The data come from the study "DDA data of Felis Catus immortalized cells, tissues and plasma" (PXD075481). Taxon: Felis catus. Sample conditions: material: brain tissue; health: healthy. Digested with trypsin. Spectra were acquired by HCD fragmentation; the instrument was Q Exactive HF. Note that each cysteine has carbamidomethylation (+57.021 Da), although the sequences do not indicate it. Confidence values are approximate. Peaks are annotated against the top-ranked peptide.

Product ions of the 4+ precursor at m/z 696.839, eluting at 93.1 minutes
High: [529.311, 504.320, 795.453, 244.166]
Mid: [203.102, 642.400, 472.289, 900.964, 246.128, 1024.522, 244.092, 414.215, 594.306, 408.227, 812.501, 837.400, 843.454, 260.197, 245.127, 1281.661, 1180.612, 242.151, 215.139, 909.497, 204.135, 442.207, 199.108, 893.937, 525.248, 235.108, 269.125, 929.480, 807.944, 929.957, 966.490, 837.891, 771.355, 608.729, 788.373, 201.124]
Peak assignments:
y(4)	504.320
y(7)	795.453
b(2)	203.102
y(9)	1024.522
y(2)	260.197
y(12)	1281.661
y(11)	1180.612
y(8)	909.497
y(3)(2+)	204.135
internal PTGW	442.207
internal NPG	269.125
Best candidate: TTPTGWTLDQCIQTGVDNPGHPFIK as its M+1 isotope, 0.90
Modifications: only the fixed ones
Theoretical neutral mass: 2782.3385 Da
Observed mass: 2783.327 Da (M+1 peak)